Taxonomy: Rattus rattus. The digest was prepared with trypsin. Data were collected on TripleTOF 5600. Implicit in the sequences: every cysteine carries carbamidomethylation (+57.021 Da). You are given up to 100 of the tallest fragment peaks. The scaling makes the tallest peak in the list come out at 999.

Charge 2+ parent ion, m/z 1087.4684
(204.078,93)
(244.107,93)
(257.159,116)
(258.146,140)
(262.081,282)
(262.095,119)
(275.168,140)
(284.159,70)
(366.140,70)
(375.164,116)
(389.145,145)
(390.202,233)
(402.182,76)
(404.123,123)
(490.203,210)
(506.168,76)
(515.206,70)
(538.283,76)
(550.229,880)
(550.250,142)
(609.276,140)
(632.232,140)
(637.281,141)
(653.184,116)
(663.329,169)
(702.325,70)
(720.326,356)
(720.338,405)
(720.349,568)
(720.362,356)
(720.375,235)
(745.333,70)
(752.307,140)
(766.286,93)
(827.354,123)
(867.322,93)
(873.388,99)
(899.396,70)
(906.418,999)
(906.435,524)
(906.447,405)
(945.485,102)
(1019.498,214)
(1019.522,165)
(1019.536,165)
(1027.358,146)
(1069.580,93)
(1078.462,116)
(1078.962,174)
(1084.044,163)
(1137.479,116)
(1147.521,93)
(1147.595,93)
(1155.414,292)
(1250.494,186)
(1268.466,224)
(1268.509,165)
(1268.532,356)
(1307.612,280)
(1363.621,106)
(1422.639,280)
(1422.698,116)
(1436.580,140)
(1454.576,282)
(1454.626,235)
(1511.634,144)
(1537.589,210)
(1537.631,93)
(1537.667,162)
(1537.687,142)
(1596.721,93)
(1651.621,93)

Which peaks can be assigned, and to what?
275.17: y2 +QK; 390.20: y3 +D; 550.23: y4 +C; 720.34: y6 +GI; 906.42: y7 +W; 1019.50: y8 +I; 1307.61: y10 +CQ; 1422.64: y11 +D; 1537.63: y12 +D; 262.08: b2 +TC; 375.16: b3 +I; 490.20: b4 +D; 752.31: b6 +FD; 867.32: b7 +D; 1027.36: b8 +C; 1155.41: b9 +Q; 1268.51: b10 +I; 1454.58: b11 +W; 258.15: y2-NH3; 702.33: y6-H2O; 1250.49: b10-H2O; 1436.58: b11-H2O; 1078.46: p-H2O^2; 402.18: internal CQI; 404.12: internal DCQ; 1078.96: p-H2O^2 13C

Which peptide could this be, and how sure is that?
TCIDFDDCQIWGICDQK
Estimated confidence: 0.99
Competing matches: nothing close

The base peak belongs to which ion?
The peak at m/z 906.418 comes from y7, that is, the last 7 residues (WGICDQK), charge 1+.